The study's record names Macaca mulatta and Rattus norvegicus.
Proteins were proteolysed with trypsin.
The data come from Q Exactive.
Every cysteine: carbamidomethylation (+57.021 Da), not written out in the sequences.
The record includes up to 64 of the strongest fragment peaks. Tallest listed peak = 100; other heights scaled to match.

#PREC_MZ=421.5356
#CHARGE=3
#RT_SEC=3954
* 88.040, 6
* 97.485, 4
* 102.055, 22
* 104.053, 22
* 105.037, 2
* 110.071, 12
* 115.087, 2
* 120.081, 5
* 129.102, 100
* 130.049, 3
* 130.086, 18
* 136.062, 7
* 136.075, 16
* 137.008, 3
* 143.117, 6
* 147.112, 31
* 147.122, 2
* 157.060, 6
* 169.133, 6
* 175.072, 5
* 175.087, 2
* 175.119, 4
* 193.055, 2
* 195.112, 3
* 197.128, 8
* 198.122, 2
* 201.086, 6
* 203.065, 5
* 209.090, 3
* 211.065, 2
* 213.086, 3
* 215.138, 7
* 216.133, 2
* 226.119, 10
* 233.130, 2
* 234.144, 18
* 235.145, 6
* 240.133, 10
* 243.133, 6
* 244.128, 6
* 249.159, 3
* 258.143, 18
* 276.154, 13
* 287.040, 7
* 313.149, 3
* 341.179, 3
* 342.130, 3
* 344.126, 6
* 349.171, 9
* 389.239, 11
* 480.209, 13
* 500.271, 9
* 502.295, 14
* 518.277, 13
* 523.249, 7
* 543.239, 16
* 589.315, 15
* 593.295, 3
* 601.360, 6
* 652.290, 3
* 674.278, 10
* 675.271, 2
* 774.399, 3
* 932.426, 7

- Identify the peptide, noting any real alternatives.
  1) SDKPDMAEIEK 0.99

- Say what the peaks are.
  y1-H2O 129.102
y1 147.112
M immonium 104.053
E immonium 102.055
y2-H2O 258.143
y1-NH3 130.086
b5 543.239
y5 589.315
y4 518.277
y2 276.154
y3 389.239
b6 674.278
y4-H2O 500.271
y8 932.426
internal PDM 344.126
D immonium 88.040
b2 203.065
a2 175.072
internal DKP 341.179
b3-H2O 313.149

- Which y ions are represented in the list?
  y1, y2, y3, y4, y5 and y8.